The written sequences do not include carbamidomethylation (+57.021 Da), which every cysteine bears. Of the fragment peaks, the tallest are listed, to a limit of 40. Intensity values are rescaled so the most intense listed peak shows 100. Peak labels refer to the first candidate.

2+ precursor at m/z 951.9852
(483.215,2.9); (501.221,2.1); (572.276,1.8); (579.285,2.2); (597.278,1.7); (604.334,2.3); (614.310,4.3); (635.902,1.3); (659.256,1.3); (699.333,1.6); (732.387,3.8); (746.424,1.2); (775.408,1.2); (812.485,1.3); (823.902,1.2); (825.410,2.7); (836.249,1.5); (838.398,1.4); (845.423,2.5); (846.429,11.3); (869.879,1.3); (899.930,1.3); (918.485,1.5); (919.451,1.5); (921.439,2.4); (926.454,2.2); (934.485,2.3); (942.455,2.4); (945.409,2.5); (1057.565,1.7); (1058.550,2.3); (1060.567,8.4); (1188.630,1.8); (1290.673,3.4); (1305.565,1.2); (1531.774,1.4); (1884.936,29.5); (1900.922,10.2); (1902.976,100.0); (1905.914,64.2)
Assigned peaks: 604.334 (y_5), 732.387 (y_6 +Q), 846.429 (y_7 +N), 1060.567 (y_8 +K[+86.0368]), 1188.630 (y_9 +Q), 1531.774 (y_12 +ELT), 501.221 (b_5), 614.310 (b_6 +L), 1057.565 (b_9 +TQK[+86.0368]), 483.215 (b_5-H2O), 597.278 (b_6-NH3), 825.410 (b_8-H2O), 1902.976 (p)
Interpretation: GSINELTQK[+86.0368]NQNLTEK
Assignment confidence: good, 90%
Other possibilities: n/a
Modified residues: hydroxyisobutyrylation on K9 | Formula: C79H135N23O31 | Theoretical neutral mass: 1901.9694 Da | Share of listed intensity explained: 50% | Protein: Early endosome antigen 1 (Eea1, Q8BL66) | Protein's organism: Mus musculus

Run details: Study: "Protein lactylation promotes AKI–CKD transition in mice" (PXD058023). Sample from Mus musculus. Experimental condition: material: kidney. The proteins underwent trypsin digestion. Source instrument: timsTOF Pro. Fragment peaks have been charge-reduced to 1+ wherever their charge could be determined.